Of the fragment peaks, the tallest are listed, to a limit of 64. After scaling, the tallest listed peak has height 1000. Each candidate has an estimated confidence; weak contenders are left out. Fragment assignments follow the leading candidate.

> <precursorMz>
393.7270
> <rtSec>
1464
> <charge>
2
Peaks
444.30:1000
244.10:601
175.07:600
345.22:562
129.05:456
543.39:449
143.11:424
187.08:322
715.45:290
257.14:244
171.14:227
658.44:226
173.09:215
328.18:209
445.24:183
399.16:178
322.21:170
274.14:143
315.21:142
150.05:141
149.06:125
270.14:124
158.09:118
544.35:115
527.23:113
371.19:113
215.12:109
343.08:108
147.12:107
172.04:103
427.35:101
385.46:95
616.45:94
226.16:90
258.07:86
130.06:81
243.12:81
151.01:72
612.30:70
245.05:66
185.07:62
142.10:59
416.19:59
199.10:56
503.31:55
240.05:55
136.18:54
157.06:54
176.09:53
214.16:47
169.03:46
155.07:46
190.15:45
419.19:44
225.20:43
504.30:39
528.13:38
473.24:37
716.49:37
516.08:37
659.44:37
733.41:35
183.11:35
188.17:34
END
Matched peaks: 157.06 y1-H2O; 158.09 y1-NH3; 175.07 y1; 343.08 y3 or b4; 444.30 y4; 445.24 y4 13C; 612.30 b7; 715.45 y7; 716.49 y7 13C
Call: ASALTAPR
Certainty: 45%
Other possibilities: something else (55%)
Neutral mass: 785.439 Da

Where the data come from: Sample origin: Mycolicibacterium smegmatis. Sample conditions: material: whole cells; medium: Middlebrook 7H9; time: mid-exponential phase (OD600 0.8); genotype: nagA deletion mutant. The digest was prepared with trypsin. Acquisition was done on Orbitrap Fusion. Expect fragment mass errors of up to 0.5 m/z.